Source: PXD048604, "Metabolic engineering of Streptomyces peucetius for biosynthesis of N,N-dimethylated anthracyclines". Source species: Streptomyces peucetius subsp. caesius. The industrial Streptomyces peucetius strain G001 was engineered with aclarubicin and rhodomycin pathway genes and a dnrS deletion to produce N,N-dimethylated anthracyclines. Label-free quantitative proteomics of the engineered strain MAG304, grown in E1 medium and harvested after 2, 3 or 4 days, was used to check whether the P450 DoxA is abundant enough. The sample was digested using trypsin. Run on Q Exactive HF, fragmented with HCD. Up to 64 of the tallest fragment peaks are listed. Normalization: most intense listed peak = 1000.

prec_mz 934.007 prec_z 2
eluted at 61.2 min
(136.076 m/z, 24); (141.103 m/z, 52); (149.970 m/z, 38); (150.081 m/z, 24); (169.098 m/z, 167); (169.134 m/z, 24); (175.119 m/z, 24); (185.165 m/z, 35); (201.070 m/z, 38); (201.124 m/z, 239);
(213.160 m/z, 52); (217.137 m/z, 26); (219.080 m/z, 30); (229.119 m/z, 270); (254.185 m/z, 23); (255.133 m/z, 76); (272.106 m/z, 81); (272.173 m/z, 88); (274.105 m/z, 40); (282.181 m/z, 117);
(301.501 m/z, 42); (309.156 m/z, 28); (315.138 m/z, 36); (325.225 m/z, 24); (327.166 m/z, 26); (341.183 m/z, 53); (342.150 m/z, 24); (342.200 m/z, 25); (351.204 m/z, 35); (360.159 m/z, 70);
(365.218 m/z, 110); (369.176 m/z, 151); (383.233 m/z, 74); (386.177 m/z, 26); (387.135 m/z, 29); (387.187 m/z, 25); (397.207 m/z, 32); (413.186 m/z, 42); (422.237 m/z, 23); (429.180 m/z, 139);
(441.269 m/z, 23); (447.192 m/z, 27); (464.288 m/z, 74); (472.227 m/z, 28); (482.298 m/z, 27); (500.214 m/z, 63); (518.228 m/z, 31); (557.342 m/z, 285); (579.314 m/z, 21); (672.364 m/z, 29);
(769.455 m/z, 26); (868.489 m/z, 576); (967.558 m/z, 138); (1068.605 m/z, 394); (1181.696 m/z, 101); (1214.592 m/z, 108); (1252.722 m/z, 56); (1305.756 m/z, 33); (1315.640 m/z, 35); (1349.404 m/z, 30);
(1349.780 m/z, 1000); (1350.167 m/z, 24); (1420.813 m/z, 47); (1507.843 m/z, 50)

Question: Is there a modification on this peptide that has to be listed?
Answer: No, there is none to report.

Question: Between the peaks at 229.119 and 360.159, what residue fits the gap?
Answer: A gap of 131.040 fits methionine (M), residue mass 131.040.

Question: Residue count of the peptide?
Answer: A total of 18 residues.

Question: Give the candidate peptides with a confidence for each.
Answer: DLMSAPAITVPVDATLPR
ID confidence: secure, 99%

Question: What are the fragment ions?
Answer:
AP-CO internal	141.103
AP internal	169.098
y(1)+	175.119
MS-H2O internal	201.070
a(2)+	201.124
MS internal	219.080
b(2)+	229.119
y(2)+	272.173
PAI internal	282.181
SAPA internal	327.166
b(3)-H2O+	342.150
b(3)+	360.159
VDAT internal	387.187
b(4)-H2O+	429.180
b(4)+	447.192
PAITV internal	482.298
b(5)-H2O+	500.214
b(5)+	518.228
y(5)+	557.342
y(6)+	672.364
y(8)+	868.489
y(9)+	967.558
y(10)+	1068.605
y(11)+	1181.696
y(12)+	1252.722
y(13)+	1349.780
y(14)+	1420.813
y(15)+	1507.843

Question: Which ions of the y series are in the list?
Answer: y1, y2, y5, y6, y8, y9, y10, y11, y12, y13, y14 and y15.